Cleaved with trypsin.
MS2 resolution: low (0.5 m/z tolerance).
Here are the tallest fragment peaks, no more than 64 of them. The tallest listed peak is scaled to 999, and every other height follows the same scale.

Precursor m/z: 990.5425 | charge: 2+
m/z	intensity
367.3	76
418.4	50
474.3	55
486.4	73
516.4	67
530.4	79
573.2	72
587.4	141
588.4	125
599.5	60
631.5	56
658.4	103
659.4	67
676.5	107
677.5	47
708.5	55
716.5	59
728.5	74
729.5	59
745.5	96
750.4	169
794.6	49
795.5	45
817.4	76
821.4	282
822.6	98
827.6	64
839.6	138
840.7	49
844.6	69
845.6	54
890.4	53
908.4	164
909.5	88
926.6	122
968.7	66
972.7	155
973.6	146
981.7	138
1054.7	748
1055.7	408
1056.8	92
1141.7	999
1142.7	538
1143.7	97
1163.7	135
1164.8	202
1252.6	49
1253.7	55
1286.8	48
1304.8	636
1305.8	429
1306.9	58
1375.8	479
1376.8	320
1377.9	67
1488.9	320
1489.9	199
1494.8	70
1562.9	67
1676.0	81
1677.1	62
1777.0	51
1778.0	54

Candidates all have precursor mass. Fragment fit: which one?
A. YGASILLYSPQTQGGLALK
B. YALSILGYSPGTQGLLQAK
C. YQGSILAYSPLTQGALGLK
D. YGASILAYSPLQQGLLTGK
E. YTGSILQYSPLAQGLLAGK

Pick D, YGASILAYSPLQQGLLTGK.

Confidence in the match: confident
Assigned peaks:
418.4 y4
474.3 b5-H2O
587.4 b6-H2O
588.4 y6
658.4 b7-H2O
676.5 b7
677.5 b7 isotope
716.5 y7
821.4 b8-H2O
822.6 b8-H2O isotope
827.6 y8-NH3
839.6 b8
840.7 b8 isotope
844.6 y8
908.4 b9-H2O
909.5 b9-H2O isotope
926.6 b9
981.7 precursor-H2O++
1054.7 y10
1055.7 y10 isotope
1141.7 y11
1142.7 y11 isotope
1286.8 y12-H2O
1304.8 y12
1305.8 y12 isotope
1375.8 y13
1376.8 y13 isotope
1488.9 y14
1489.9 y14 isotope
1562.9 b15
1676.0 b16
1677.1 b16 isotope
1777.0 b17
1778.0 b17 isotope